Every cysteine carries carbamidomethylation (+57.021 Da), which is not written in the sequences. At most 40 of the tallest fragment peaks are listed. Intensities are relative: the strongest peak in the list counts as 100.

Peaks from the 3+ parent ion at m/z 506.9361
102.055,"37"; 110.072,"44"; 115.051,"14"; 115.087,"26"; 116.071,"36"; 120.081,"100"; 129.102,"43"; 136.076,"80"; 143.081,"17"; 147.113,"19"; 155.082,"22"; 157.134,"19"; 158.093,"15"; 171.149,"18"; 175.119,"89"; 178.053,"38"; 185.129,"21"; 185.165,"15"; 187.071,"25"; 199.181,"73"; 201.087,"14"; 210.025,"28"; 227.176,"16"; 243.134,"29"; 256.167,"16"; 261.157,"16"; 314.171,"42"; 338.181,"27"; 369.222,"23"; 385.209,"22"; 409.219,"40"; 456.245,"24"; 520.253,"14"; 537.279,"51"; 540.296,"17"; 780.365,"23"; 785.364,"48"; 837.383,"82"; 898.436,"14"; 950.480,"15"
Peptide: AALEALLGGGEQAYR
Confidence: almost certain, 99%
Chemical formula: C66H107N19O22 | Bond coverage: 11 of 14 | Organism: Homo sapiens | Measured neutral mass: 1517.786 Da | Residues whose order the peaks leave open: G9-E11
Ion assignments: 175.119 = y1, 837.383 = y8, 136.076 = Y immonium, 199.181 = int(LL-CO), 537.279 = y4, 314.171 = int(ALE), 409.219 = y3, 102.055 = E immonium, 243.134 = int(LE), 338.181 = y2, 115.087 = a2, 187.071 = int(GE), 456.245 = b5, 780.365 = y7, 385.209 = b4, 185.129 = int(AL), 157.134 = int(AL-CO), 143.081 = b2, 227.176 = int(LL), 256.167 = b3, 158.093 = y1-NH3, 950.480 = y9, 520.253 = y4-NH3, 115.051 = int(GG), 201.087 = int(EA)

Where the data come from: Organism(s): Homo sapiens. Recorded for this sample: material: colon tissue; method: LC-MS/MS, Q Exactive HF. Digested with trypsin. Peptides were fragmented with HCD.